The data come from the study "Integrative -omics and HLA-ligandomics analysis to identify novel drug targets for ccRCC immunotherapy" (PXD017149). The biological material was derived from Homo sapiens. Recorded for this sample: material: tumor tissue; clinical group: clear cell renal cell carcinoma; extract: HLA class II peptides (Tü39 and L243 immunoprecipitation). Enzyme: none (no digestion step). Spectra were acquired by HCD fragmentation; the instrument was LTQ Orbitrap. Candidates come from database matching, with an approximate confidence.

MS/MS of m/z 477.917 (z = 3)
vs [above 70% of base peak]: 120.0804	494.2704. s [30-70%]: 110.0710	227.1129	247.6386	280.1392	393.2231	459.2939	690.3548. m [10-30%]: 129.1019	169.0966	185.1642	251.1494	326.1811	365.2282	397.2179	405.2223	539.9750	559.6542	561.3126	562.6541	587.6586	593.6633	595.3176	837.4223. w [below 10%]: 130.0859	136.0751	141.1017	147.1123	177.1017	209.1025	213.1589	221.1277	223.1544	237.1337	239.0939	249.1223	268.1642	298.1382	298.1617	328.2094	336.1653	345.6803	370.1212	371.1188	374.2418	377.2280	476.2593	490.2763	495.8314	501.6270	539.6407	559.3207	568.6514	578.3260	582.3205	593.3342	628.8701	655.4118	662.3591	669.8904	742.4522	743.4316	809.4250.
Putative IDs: {"AAHLPAEFTPAVHA": "99%"}
Calculated mass: 1430.7306 Da; Taxon: Homo sapiens; Precursor neutral mass: 1430.729 Da; Order not fixed by the main ion series: A1-H3, H13-A14
Fragment annotation: 494.2704 -> y5 | 120.0804 -> F immonium | 227.1129 -> y2 | 393.2231 -> b4 | 280.1392 -> b3 | 690.3548 -> b7 | 247.6386 -> y5++ | 110.0710 -> H immonium | 837.4223 -> b8 | 405.2223 -> PAVH internal | 561.3126 -> b6 | 326.1811 -> y3 | 595.3176 -> y6 | 397.2179 -> y4 | 169.0966 -> PA internal | 365.2282 -> a4 | 251.1494 -> HL internal | 209.1025 -> y2-H2O | 221.1277 -> FT-CO internal | 249.1223 -> FT internal | 298.1382 -> PAE internal | 237.1337 -> VH internal | 809.4250 -> a8 | 268.1642 -> PAV internal | 490.2763 -> b5 | 298.1617 -> y6++ | 662.3591 -> a7 | 141.1017 -> PA-CO internal | 223.1544 -> HL-CO internal | 345.6803 -> b7++